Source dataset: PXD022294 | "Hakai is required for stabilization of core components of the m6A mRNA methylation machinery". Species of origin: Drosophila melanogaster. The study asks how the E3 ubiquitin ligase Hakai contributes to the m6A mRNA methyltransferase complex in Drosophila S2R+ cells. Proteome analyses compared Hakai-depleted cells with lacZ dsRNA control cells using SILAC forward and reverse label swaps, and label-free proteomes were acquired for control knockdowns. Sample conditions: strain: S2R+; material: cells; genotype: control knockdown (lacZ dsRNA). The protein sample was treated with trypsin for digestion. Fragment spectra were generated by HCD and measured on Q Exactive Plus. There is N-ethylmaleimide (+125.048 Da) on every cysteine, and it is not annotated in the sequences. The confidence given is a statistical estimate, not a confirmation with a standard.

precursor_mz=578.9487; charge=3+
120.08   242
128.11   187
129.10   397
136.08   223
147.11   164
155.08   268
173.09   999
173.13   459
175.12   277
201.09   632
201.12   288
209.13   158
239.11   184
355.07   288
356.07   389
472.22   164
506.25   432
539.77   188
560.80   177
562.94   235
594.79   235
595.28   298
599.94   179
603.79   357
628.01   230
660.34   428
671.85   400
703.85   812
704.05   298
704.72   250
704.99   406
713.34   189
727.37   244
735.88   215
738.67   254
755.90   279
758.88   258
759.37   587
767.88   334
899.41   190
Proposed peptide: AEQSLQEM(+15.99)QKELER
Estimated probability: 0.99
Other candidates: n/a
Modifications: oxidation on M8
Intensity explained: 54%
Backbone bonds with an ion: 8 of 13
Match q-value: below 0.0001
Observed mass: 1733.824 Da
Order not shown by the fragments: A1-E2, E7-K10, L12-E13
Assignments:
120.08   242 "?"
128.11   187 "?"
129.10   397 "?"
136.08   223 "?"
147.11   164 "?"
155.08   268 "?"
173.09   999 "a2+"
173.13   459 "int(SL-CO)"
175.12   277 "y1+"
201.09   632 "b2+"
201.12   288 "int(SL)"
209.13   158 "y3++"
239.11   184 "?"
355.07   288 "?"
356.07   389 "?"
472.22   164 "?"
506.25   432 "?"
539.77   188 "y8++"
560.80   177 "?"
562.94   235 "?"
594.79   235 "y9-H2O++"
595.28   298 "b10++"
599.94   179 "?"
603.79   357 "y9++"
628.01   230 "?"
660.34   428 "y10++"
671.85   400 "y11-CH4SO++"
703.85   812 "y11++"
704.05   298 "?"
704.72   250 "?"
704.99   406 "?"
713.34   189 "?"
727.37   244 "?"
735.88   215 "y12-CH4SO++"
738.67   254 "?"
755.90   279 "?"
758.88   258 "y12-H2O++"
759.37   587 "y12-NH3++"
767.88   334 "y12++"
899.41   190 "?"